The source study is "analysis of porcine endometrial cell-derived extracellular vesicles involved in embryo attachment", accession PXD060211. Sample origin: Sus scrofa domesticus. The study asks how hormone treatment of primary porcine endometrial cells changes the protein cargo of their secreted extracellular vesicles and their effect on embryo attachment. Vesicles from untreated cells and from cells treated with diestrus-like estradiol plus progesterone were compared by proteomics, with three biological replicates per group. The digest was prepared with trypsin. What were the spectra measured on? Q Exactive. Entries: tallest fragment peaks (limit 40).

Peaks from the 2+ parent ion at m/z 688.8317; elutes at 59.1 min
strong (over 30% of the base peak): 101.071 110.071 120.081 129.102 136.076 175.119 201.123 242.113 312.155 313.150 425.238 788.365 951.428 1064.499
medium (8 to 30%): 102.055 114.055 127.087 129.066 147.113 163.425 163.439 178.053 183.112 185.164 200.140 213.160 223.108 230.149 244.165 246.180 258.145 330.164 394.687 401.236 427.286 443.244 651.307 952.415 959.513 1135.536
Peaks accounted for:
101.071 imm. Q
102.055 imm. E
110.071 imm. H
114.055 b_1
120.081 imm. F
136.076 imm. Y
175.119 y_1
242.113 b_2
313.150 b_3
394.687 y_6(2+)
651.307 y_5
788.365 y_6
951.428 y_7
1064.499 y_8
1135.536 y_9
ID: (ac)-AQALYHEEFAR
Confidence: 99%
Mods: acetylation on the N-terminus | Molecular formula: C62H89N17O19 | Theoretical neutral mass: 1375.6521 Da | Mass error: -2.3 ppm | Matched intensity: 58% | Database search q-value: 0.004